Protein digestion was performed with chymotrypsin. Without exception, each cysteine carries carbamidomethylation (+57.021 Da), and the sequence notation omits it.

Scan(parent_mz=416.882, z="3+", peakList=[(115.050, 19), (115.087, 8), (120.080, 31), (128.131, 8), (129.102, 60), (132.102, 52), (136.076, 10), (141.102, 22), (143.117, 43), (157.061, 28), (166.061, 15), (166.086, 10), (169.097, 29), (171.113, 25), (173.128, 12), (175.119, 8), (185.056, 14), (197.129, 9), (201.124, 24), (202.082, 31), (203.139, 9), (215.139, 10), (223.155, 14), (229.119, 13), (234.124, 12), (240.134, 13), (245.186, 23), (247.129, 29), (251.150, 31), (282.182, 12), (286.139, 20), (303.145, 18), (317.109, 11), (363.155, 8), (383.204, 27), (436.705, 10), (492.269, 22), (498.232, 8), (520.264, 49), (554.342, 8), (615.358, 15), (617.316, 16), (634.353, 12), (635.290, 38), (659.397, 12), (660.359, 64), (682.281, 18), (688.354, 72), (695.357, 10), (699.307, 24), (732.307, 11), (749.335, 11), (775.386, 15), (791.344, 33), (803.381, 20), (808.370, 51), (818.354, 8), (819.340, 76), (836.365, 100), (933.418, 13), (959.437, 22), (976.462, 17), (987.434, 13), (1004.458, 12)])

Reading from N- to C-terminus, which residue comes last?
Leucine or isoleucine, i.e. L/I.

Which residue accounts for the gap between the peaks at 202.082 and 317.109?
The interval measures 115.027 and matches aspartate (D), residue mass 115.027.

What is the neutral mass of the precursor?
Using (m/z − 1.00728) × 3, the mass is 1247.624 Da.

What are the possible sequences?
{"SNDPERHPALL": "99%"}

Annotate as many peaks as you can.
836.365 (b7), 819.340 (b7-NH3), 688.354 (int PERHPA), 132.102 (y1), 808.370 (a7), 520.264 (int PERH), 202.082 (b2), 383.204 (int PER), 699.307 (b6), 245.186 (y2), 682.281 (b6-NH3), 976.462 (a9), 617.316 (int PERHP), 185.056 (b2-NH3), 933.418 (b8), 987.434 (b9-NH3), 1004.458 (b9), 282.182 (int PAL), 317.109 (b3), 818.354 (b7-H2O), 498.232 (int DPER)

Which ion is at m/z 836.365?
The ion observed at m/z 836.365 is b7. It represents the first 7 residues (SNDPERH), charge 1+.

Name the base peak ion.
At m/z 836.365: b7, corresponding to the first 7 residues (SNDPERH), charge 1+.

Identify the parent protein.
sulfite oxidase (suox-1, Q9XTQ8), residues 170 to 180.

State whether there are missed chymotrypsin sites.
missed=1; after L10.